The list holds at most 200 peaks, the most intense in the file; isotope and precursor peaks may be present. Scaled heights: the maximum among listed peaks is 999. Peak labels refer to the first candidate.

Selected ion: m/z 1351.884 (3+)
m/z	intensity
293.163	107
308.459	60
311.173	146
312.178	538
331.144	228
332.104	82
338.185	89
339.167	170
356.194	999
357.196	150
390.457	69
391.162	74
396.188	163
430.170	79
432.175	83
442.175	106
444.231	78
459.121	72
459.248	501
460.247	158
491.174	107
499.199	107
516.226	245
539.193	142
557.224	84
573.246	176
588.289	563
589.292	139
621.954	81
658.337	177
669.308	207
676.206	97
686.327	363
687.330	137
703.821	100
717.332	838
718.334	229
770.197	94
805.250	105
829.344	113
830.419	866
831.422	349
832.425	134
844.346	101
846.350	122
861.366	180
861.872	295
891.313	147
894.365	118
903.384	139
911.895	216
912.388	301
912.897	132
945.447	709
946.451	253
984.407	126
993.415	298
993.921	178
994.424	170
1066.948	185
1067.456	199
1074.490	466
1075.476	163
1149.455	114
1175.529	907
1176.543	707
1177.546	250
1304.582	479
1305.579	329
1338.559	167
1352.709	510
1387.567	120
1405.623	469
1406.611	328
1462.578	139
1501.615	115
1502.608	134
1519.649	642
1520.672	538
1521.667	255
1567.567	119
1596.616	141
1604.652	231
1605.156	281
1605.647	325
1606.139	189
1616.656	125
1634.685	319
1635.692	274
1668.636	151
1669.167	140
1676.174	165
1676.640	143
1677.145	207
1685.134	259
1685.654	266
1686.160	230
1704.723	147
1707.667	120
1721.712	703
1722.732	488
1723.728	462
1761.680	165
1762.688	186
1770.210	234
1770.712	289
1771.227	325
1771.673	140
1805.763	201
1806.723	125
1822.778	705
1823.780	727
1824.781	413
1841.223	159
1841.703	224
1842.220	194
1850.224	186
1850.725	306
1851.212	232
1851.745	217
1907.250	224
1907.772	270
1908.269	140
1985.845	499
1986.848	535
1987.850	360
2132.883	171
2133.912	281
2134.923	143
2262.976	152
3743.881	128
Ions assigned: 312.178 is y2 +HR; 459.248 is y3 +F; 588.289 is y4 +E; 717.332 is y5 +E; 830.419 is y6 +I; 945.447 is y7 +D; 1074.490 is y8 +E; 1175.529 is y9 +T; 1304.582 is y10 +E; 1405.623 is y11 +T; 1519.649 is y12 +N; 1634.685 is y13 +D; 1721.712 is y14 +S; 861.366 is y14 2+; 1822.778 is y15 +T; 911.895 is y15 2+; 1985.845 is y16 +Y; 993.415 is y16 2+; 2132.883 is y17 +F; 1066.948 is y17 2+; 1604.652 is y27 2+; 356.194 is b3 +NQL; 516.226 is b4 +C(cam); 573.246 is b5 +G; 686.327 is b6 +L; 846.350 is b7 +C(cam); 903.384 is b8 +G; 1616.656 is y13-H2O; 1704.723 is y14-NH3; 1805.763 is y15-NH3; 984.407 is y16-H2O 2+; 1338.559 is y22-NH3 2+; 1676.174 is y28-NH3 2+; 1841.223 is y31-NH3 2+; 338.185 is b3-H2O; 339.167 is b3-NH3; 499.199 is b4-NH3; 669.308 is b6-NH3; 829.344 is b7-NH3; 658.337 is a6; 331.144 is int. LC(cam)G; 332.104 is int. C(cam)GN; 391.162 is int. NEF; 432.175 is int. ESTN; 444.231 is int. LC(cam)GL; 491.174 is int. C(cam)GLC(cam); 357.196 is b3 M+1; 589.292 is y4 M+1; 687.330 is b6 M+1; 718.334 is y5 M+1; 831.422 is y6 M+1; 832.425 is y6 M+2; 861.872 is y14 2+ M+1; 946.451 is y7 M+1; 993.921 is y16 2+ M+1; 994.424 is y16 2+ M+2; 1067.456 is y17 2+ M+1; 1305.579 is y10 M+1; 1605.156 is y27 2+ M+1; 1605.647 is y27 2+ M+2; 1606.139 is y27 2+ M+3; 1635.692 is y13 M+1; 1823.780 is y15 M+1; 1824.781 is y15 M+2; 1986.848 is y16 M+1; 1987.850 is y16 M+2
Best hit: NQLC(cam)GLC(cam)GNNDDESTNEFYTSDNTETEDIEEFHR (0.99)
Matched intensity: 62%
Observed mass: 4052.630 Da
Residues whose order the peaks leave open: N1-L3, N9-E17, H33-R34

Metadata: Enzyme used for proteolysis: trypsin. The peptide ions were fragmented by HCD.